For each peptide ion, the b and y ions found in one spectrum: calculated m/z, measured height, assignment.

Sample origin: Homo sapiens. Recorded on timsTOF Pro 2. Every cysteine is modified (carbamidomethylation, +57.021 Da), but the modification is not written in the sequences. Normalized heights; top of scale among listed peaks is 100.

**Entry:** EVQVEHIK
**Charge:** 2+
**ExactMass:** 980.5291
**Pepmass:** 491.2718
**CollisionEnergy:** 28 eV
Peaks
[229.1183,8] <b(2)>
[260.1969,6] <y(2)>
[357.1768,10] <b(3)>
[397.2558,7] <y(3)>
[456.2453,4] <b(4)>
[526.2984,31] <y(4)>
[585.2878,3] <b(5)>
[625.3668,65] <y(5)>
[722.3468,11] <b(6)>
[753.4254,100] <y(6)>
[835.4308,6] <b(7)>
[852.4938,7] <y(7)>
//

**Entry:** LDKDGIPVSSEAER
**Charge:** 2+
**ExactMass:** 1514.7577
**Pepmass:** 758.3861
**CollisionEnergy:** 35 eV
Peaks
[229.1183,15] <b(2)>
[357.2133,45] <b(3)>
[375.1987,33] <y(3)>
[472.2402,28] <b(4)>
[504.2412,100] <y(4)>
[529.2617,45] <b(5)>
[642.3457,62] <b(6)>
[874.4265,21] <y(8)>
[987.5106,24] <y(9)>
[1044.5320,22] <y(10)>
[1159.5590,29] <y(11)>
//

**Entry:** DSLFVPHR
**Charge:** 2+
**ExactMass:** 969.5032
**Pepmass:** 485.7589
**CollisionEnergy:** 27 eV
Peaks
[316.1503,26] <b(3)>
[409.2306,100] <y(3)>
[463.2187,25] <b(4)>
[508.2990,49] <y(4)>
[562.2871,18] <b(5)>
[655.3674,45] <y(5)>
[659.3399,32] <b(6)>
[768.4515,44] <y(6)>
[796.3988,23] <b(7)>
[855.4835,17] <y(7)>
//

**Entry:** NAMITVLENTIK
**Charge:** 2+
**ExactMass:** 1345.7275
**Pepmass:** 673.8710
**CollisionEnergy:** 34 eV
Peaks
[317.1278,38] <b(3)>
[361.2445,33] <y(3)>
[430.2119,75] <b(4)>
[475.2875,29] <y(4)>
[531.2595,21] <b(5)>
[604.3301,28] <y(5)>
[630.3279,35] <b(6)>
[717.4141,47] <y(6)>
[743.4120,32] <b(7)>
[816.4825,69] <y(7)>
[917.5302,100] <y(8)>
[1030.6143,26] <y(9)>
[1161.6548,26] <y(10)>
//

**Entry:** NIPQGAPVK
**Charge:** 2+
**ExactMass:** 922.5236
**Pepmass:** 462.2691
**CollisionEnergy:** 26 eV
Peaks
[228.1343,10] <b(2)>
[325.1870,5] <b(3)>
[343.2340,13] <y(3)>
[414.2711,6] <y(4)>
[453.2456,6] <b(4)>
[471.2926,29] <y(5)>
[581.3042,4] <b(6)>
[599.3511,13] <y(6)>
[696.4039,100] <y(7)>
//